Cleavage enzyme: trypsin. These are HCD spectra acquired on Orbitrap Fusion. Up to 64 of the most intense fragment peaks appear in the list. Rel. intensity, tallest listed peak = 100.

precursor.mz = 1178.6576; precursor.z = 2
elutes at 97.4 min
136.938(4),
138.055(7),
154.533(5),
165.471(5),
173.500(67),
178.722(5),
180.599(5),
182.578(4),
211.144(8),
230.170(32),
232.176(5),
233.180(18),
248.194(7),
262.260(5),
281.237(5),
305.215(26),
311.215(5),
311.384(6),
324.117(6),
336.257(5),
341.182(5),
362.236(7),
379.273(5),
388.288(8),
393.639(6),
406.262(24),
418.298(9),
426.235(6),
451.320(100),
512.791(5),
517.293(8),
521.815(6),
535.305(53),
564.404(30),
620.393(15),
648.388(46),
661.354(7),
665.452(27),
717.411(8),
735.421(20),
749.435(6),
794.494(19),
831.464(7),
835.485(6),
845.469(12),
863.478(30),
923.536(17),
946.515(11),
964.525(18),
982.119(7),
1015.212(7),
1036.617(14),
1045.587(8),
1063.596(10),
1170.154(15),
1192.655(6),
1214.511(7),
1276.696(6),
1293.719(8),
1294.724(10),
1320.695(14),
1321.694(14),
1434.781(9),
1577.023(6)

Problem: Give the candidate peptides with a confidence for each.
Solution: (tmtpro)-TELSQTVQELEETLK(tmtpro) (very strong)

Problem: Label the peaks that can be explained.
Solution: 451.320 -> y1, 535.305 -> b2, 648.388 -> b3, 863.478 -> b5, 564.404 -> y2, 665.452 -> y3, 305.215 -> cleaved tag, 406.262 -> b1, 735.421 -> b4, 794.494 -> y4, 964.525 -> b6, 923.536 -> y5, 620.393 -> a3, 1170.154 -> precursor-NH3²⁺, 1321.694 -> b9 isotope, 1320.695 -> b9, 1036.617 -> y6, 845.469 -> b5-H2O, 946.515 -> b6-H2O, 1063.596 -> b7, 1294.724 -> y8 isotope, 717.411 -> b4-H2O, 1293.719 -> y8, 517.293 -> b2-H2O, 1045.587 -> b7-H2O, 835.485 -> a5, 1276.696 -> y8-NH3

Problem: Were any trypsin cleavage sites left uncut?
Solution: It has none.

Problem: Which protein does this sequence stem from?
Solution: Homer protein homolog 1 (Homer1, Q9Z214), residues 259 to 273.

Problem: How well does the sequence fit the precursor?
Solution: The calculated m/z is 1178.6588, so the error is -1.0 ppm.